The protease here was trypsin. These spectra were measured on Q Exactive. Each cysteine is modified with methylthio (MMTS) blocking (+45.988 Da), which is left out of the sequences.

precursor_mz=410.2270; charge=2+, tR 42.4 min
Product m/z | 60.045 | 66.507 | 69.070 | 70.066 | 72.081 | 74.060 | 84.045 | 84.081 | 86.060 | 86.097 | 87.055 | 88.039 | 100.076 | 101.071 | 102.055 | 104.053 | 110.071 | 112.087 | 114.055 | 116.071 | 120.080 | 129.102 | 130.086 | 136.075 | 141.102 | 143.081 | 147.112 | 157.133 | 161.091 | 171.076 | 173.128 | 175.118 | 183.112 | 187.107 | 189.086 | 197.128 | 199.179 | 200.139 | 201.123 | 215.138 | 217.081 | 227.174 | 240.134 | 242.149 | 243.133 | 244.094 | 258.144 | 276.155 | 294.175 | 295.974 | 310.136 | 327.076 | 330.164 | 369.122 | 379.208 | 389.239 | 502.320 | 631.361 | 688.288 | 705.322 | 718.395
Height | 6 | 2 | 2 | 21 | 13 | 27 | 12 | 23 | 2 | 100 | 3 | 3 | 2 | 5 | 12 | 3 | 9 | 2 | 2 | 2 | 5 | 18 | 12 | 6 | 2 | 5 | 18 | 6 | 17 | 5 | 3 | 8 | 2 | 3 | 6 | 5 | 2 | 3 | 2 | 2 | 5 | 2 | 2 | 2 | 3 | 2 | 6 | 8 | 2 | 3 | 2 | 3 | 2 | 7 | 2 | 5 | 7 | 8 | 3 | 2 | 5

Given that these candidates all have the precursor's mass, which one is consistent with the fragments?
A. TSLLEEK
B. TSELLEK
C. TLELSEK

Option: B; peptide: TSELLEK. Matched b and y ion counts: 5 for A, 7 for B and 4 for C.

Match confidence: very strong, 99%
Peak assignments: {"S immonium": 60.05, "a1": 74.06, "E-18 immonium": 84.05, "K-17 immonium": 84.08, "L/I immonium": 86.10, "E immonium": 102.06, "y1-18": 129.10, "y1-17": 130.09, "y1": 147.11, "a2": 161.09, "b2-18": 171.08, "b2": 189.09, "int LL-28": 199.18, "int EL-28": 215.14, "int SE": 217.08, "int LL": 227.17, "int EL": 243.13, "y2-18": 258.14, "y2": 276.16, "int SEL": 330.16, "y3": 389.24, "y4": 502.32, "y5": 631.36, "y6": 718.40}